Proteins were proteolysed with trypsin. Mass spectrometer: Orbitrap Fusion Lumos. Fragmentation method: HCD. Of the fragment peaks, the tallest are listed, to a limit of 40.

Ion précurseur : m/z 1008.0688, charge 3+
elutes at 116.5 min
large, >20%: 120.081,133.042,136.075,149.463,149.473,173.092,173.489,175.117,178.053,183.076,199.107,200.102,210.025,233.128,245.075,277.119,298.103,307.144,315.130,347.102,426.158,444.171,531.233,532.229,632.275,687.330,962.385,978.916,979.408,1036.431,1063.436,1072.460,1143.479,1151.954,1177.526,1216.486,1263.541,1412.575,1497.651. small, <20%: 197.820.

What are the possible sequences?
  AQDEFEC[Carbamidomethyl]AN[Deamidated]GEC[Carbamidomethyl]ISFSLTC[Carbamidomethyl]DGVSHC[Carbamidomethyl]K 0.95

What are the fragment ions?
120.081,imm(F)
133.042,imm(C(cam))
183.076,b2-NH3
200.102,b2
245.075,internal-DE
277.119,internal-EF
298.103,b3-NH3
307.144,y2
315.130,b3
347.102,internal-C[Carbamidomethyl]AN[Deamidated]
426.158,b4-H2O
444.171,b4
531.233,y4
532.229,y9++
632.275,y11++
687.330,y6
962.385,y8
978.916,y17++
1036.431,y18++
1063.436,y9
1151.954,y20++
1216.486,y21++
1263.541,y11
1497.651,y13

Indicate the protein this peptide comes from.
Prolow-density lipoprotein receptor-related protein 1 (Lrp1, Q91ZX7), residues 2527 to 2552.

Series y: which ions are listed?
y2, y4, y6, y8, y9, y11, y13, y17, y18, y20 and y21.